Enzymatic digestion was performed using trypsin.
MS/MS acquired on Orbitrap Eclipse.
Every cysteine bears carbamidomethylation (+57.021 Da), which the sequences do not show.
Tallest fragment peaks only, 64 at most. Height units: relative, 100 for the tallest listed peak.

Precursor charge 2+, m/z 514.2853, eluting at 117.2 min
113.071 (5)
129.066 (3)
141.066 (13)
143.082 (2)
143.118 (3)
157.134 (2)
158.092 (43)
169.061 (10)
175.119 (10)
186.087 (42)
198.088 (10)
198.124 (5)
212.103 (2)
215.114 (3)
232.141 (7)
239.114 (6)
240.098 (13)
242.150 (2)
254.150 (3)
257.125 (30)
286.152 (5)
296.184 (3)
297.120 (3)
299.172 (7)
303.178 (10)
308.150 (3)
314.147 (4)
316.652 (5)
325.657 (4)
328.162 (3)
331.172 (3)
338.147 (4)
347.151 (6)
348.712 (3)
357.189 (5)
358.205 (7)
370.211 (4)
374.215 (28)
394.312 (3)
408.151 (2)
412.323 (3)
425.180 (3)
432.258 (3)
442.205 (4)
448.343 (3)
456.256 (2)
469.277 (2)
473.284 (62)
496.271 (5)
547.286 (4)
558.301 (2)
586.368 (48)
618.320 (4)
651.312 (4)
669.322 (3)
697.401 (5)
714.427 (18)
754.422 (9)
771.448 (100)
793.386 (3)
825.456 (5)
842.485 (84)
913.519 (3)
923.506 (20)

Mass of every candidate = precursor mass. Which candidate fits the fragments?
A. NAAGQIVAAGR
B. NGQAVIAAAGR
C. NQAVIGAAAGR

Option A. Matched ions (b and y): 14 for A, 5 for B and 7 for C.

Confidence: 99%
Fragment ions: 129.066 -> internal AG; 143.082 -> internal AA; 158.092 -> a_2; 169.061 -> b_2-NH3; 175.119 -> y_1; 186.087 -> b_2; 215.114 -> y_2-NH3; 232.141 -> y_2; 239.114 -> b_3-H2O; 240.098 -> b_3-NH3; 242.150 -> internal QI; 257.125 -> b_3; 286.152 -> y_3-NH3; 297.120 -> b_4-NH3; 299.172 -> internal GQI; 303.178 -> y_3; 314.147 -> b_4; 328.162 -> internal AAGQ; 357.189 -> y_4-NH3; 370.211 -> internal AGQI; 374.215 -> y_4; 425.180 -> b_5-NH3; 442.205 -> b_5; 456.256 -> y_5-NH3; 473.284 -> y_5; 586.368 -> y_6; 697.401 -> y_7-NH3; 714.427 -> y_7; 754.422 -> y_8-NH3; 771.448 -> y_8; 825.456 -> y_9-NH3; 842.485 -> y_9; 913.519 -> y_10